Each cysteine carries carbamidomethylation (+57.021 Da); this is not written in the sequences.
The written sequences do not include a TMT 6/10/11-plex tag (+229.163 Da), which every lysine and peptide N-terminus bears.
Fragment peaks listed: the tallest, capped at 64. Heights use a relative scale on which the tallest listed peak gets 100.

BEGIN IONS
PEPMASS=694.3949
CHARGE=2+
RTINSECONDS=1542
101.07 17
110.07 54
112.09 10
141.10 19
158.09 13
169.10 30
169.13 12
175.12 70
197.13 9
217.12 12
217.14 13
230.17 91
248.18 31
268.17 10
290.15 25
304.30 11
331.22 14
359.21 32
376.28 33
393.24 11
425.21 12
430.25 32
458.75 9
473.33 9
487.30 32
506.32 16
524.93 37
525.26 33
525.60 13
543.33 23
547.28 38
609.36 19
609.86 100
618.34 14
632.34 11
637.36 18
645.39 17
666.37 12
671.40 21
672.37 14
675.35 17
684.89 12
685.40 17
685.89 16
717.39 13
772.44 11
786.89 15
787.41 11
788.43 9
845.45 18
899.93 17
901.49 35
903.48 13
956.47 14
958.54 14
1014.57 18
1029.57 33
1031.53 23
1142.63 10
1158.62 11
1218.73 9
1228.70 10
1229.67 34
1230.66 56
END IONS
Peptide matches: {"EAIQTEIQAR": "confident, 99%"}
Theoretical neutral mass: 1386.7670 Da
Error: +6.0 ppm
Matched intensity: 36%
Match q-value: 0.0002
Order taken from the database: none
Peak identities: 230.17 (cleaved tag); 175.12 (y1); 901.49 (b6); 1029.57 (y9); 487.30 (y4); 359.21 (b1); 430.25 (b2); 543.33 (b3); 671.40 (b4); 845.45 (y7); 1014.57 (b7); 101.07 (imm. Q); 685.89 (precursor-NH3++); 958.54 (y8); 331.22 (a1); 158.09 (y1-NH3); 717.39 (y6); 772.44 (b5); 112.09 (imm. R-NH3); 1142.63 (b8)

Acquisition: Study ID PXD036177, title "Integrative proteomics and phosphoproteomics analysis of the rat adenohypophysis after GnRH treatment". Biological source: Rattus norvegicus. The sample: material: adenohypophysis; multiplexed conditions: negative control and GnRH (gonadorelin) treated. Proteins were proteolysed with trypsin. Which instrument and fragmentation? Q Exactive HF and HCD.